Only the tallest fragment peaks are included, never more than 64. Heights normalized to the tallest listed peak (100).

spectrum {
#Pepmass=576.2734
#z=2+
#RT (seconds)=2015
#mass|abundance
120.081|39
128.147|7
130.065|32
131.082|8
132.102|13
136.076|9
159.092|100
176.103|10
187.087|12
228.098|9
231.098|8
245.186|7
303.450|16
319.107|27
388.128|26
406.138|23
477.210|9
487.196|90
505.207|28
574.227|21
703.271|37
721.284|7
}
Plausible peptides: {"[+57.0215]-TC[+57.0215]SVSEWII": "good, 90%"}
Modified residues: carbamidomethylation on the N-terminus and carbamidomethylation on C2; Calculated monoisotopic mass: 1150.5329 Da; Share of listed intensity explained: 73%; Bonds covered: 6 of 8; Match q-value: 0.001; Protein's organism: Homo sapiens; Measured neutral mass: 1150.532 Da
Fragment matches:
ion	m/z
Imm-W	159.092
b4-H2O	487.196
b6-H2O	703.271
b4	505.207
b2	319.107
b3-H2O	388.128
b3	406.138
b5-H2O	574.227
y1	132.102
a4	477.210
a1	131.082
b6	721.284
y2	245.186

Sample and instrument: The sample analysed here came from Homo sapiens. Recorded for this sample: material: sputum. Proteolysis: trypsin. Instrument of acquisition: Q Exactive HF.